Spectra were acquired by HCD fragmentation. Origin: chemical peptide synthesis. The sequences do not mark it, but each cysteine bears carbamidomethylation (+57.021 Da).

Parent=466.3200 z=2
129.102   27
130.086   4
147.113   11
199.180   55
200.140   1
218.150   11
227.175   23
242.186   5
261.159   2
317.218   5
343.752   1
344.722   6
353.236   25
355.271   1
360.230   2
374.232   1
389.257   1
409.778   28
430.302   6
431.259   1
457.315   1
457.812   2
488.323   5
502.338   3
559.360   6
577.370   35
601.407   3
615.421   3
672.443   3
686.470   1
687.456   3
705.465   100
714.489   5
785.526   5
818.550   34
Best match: ILKFLVAK, probability 99%
Modifications: none; Formula: C47H82N10O9; Calculated mass: 930.6266 Da; Residues whose order the peaks leave open: none
Matched peaks:
- y6+, 705.465
- a2+, 199.180
- y5+, 577.370
- y7+, 818.550
- y7++, 409.778
- y1-H2O+, 129.102
- y6++, 353.236
- b2+, 227.175
- y2+, 218.150
- y1+, 147.113
- y4+, 430.302
- y6-NH3++, 344.722
- y3+, 317.218
- internal KFLV, 488.323
- b7+, 785.526
- internal LK, 242.186
- b6+, 714.489
- y1-NH3+, 130.086
- b4+, 502.338
- b5+, 615.421
- internal FLV, 360.230
- precursor-NH3++, 457.812
- internal FL, 261.159
- y2-H2O+, 200.140
- b3+, 355.271
- precursor-H2O++, 457.315
- internal LKF, 389.257